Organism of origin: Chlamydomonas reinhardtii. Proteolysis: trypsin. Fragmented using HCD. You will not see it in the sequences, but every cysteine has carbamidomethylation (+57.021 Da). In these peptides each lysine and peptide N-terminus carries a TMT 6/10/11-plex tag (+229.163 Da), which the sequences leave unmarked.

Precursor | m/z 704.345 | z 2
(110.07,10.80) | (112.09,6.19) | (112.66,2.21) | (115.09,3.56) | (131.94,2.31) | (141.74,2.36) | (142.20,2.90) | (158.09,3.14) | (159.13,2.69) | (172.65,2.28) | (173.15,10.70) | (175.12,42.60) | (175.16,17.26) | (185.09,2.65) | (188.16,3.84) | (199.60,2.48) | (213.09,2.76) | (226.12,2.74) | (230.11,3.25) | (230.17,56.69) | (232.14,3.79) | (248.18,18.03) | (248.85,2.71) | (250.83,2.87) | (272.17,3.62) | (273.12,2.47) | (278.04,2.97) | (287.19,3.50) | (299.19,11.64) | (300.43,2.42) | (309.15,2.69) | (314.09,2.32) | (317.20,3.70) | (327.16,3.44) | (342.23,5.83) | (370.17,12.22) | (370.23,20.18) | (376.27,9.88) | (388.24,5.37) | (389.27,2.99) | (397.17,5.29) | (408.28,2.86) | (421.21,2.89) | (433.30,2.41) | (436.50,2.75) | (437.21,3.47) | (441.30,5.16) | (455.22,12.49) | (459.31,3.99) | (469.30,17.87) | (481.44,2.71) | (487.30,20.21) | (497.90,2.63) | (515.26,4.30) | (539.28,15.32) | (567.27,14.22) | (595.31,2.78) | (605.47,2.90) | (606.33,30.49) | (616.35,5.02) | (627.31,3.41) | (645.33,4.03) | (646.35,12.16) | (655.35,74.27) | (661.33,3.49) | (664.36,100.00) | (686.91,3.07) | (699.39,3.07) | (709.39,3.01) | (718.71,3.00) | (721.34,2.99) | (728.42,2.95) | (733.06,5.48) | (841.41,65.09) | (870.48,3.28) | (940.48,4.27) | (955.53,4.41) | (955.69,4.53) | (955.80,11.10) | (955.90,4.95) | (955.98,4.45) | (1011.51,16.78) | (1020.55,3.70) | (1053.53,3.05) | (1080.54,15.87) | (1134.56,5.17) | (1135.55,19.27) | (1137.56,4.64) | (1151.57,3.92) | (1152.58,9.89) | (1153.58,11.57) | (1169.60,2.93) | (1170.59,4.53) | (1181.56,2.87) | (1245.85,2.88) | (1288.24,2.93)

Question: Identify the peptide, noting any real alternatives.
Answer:
1. S[Phospho]AVPGATGAPDR [almost certain, 99%]

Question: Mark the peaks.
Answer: 112.09 (imm(R-NH3)), 158.09 (y1-NH3), 175.12 (y1), 226.12 (PGA internal), 230.11 (GAT internal), 230.17 (whole tag), 273.12 (y2-NH3), 327.16 (PGAT internal), 370.17 (y3-NH3), 370.23 (b2-H3PO4), 397.17 (b1), 421.21 (y9(2+)), 455.22 (PGATGA internal), 469.30 (b3-H3PO4), 515.26 (y5), 539.28 (a3), 567.27 (b3), 655.35 (prec-H3PO4(2+)), 721.34 (b5), 841.41 (y9), 940.48 (y10), 1011.51 (y11)

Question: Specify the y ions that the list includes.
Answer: y1, y5, y9, y10 and y11.